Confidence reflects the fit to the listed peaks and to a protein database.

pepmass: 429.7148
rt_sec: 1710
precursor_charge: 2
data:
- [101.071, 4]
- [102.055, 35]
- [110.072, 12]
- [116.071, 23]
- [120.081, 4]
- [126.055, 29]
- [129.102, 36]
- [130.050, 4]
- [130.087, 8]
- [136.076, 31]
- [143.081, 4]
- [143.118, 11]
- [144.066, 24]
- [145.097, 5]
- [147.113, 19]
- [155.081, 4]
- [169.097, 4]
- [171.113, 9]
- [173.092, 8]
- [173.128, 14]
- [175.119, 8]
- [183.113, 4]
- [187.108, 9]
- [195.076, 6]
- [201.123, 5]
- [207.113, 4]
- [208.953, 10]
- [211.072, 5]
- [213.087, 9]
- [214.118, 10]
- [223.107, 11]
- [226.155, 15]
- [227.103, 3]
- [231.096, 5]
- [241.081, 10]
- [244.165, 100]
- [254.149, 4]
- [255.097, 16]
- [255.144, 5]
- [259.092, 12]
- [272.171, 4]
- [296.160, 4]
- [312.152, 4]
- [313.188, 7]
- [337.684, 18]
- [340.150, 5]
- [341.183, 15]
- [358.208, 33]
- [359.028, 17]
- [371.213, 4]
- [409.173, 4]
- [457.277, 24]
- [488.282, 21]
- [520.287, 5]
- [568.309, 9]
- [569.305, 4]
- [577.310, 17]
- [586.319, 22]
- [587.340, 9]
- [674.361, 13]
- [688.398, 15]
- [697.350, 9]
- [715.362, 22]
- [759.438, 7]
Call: [Acetyl]-TEEVNPK
Assignment confidence: 99%
Chemical formula: C36H59N9O15 | Theoretical neutral mass: 857.4131 Da | Matched intensity: 49% | Cleavages seen: 6 of 6 | Protein match: NHP2-like protein 1 homolog (hoip, Q9U3Z7) | Residues: 2-8 | Taxon: Drosophila melanogaster
Matched peaks: 102.055 imm E, 116.071 a1, 129.102 y1-H2O, 130.087 y1-NH3, 144.066 b1, 147.113 y1, 226.155 y2-H2O, 244.165 y2, 255.097 b2-H2O, 341.183 y3-NH3, 358.208 y3, 457.277 y4, 568.309 y5-H2O, 586.319 y5, 697.350 y6-H2O, 715.362 y6

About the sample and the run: This one is from Drosophila melanogaster. The protease used was trypsin. Instrument used: Q Exactive. Fragmentation used: HCD.